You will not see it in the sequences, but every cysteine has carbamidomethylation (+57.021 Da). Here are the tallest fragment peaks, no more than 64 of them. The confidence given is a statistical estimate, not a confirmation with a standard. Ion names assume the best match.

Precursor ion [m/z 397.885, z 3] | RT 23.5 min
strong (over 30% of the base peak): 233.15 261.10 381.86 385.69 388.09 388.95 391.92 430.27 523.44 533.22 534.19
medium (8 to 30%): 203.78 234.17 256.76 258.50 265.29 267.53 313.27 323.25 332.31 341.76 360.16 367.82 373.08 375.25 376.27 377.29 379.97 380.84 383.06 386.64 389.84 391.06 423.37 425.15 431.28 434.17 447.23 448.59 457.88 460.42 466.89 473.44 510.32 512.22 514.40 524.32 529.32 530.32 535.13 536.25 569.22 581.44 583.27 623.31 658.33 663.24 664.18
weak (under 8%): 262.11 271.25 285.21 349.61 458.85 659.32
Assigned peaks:
430.27,y4
529.32,y5 +V
265.29,y5^2
658.33,y6 +E
447.23,b4
663.24,b6 +SE
332.31,b6^2
381.86,b7^2 +V
466.89,b9^2 +GL
523.44,b10^2 +L
391.92,precursor-H2O^3
431.28,y4 isotope
530.32,y5 isotope
659.32,y6 isotope
664.18,b6 isotope
Peptide call: KGCTSEVGLLK
Match probability: 99%
Formula: C50H90N14O17S
Explained intensity: 30%
Backbone bonds with an ion: 6 of 10
Protein: Transmembrane protein 45A (Tmem45a, Q60774)
Position in protein: 251-261
Precursor neutral mass: 1190.633 Da

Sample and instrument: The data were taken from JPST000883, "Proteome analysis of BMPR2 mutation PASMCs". The sample derives from Mus musculus. Sample details: material: pulmonary artery smooth muscle cells; genotype: BMPR2 mutant, PERK conditional knockout; treatment: hypoxia. The protease used was trypsin. Tandem mass spectra were obtained on Orbitrap Fusion ETD. MS2 resolution: low (0.5 m/z tolerance).